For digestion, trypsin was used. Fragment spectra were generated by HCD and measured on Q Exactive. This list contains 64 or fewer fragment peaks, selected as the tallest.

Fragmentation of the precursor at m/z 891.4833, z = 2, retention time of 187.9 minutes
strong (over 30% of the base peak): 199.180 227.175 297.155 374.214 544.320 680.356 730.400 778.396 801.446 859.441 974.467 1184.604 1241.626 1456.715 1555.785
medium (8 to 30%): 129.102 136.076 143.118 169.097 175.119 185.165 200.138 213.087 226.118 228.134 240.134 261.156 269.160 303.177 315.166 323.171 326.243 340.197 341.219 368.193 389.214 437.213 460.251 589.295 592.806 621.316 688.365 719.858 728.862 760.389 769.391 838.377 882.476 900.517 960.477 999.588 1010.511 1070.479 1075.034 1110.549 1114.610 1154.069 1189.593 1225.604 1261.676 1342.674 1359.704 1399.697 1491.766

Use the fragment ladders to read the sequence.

The 2+ precursor at m/z 891.4833 corresponds to a neutral mass of 1780.952 Da.

Series: y; read from: C-terminus; start: water plus a proton (19.018):
y1 175.119: +156.101 = R
y? 303.177: +128.058 = a gap that fits Q, or A + G (order open)
y? 374.214: +71.037 = A
y? 544.320: +170.106 = a gap that fits A + V, or G + L/I (order open)
y? 730.400: +186.080 = W
y? 859.441: +129.041 = E
y? 974.467: +115.026 = D
y? 1184.604: +210.137 = a gap that fits L/I + P (order open)
y? 1241.626: +57.022 = G
y? 1342.674: +101.048 = T
y? 1399.697: +57.023 = G
y? 1456.715: +57.018 = G
y? 1555.785: +99.070 = V
Final y -> MH+: 226.17 = a gap consistent with L/I + L/I

b series, read from the N-terminus, beginning at a proton (1.007):
b2 227.175: +226.168 = a gap consistent with L/I + L/I
b3 326.243: +99.068 = V

Reading, N- to C-terminus: {226.168}VGGTG{210.137}DEW{170.106}A{128.058}R (unresolved stretches are given as masses).

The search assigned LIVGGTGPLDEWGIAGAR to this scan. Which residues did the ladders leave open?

LI accounts for the 226.168 gap (calc. 226.168).
PL accounts for the 210.137 gap (calc. 210.137).
GI accounts for the 170.106 gap (calc. 170.106).
GA accounts for the 128.058 gap (calc. 128.059).
Whole peptide: calculated 1780.947 Da, measured 1780.952.

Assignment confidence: confident
Fragment assignments: 175.119 y1, 303.177 y3, 374.214 y4, 544.320 y6, 730.400 y7, 859.441 y8, 974.467 y9, 1184.604 y11, 592.806 y11++, 1241.626 y12, 621.316 y12++, 1342.674 y13, 1399.697 y14, 1456.715 y15, 728.862 y15++, 1555.785 y16, 778.396 y16++, 227.175 b2, 326.243 b3, 719.858 y15-H2O++, 769.391 y16-H2O++, 199.180 a2, 882.476 prec-H2O++, 315.166 VGGT internal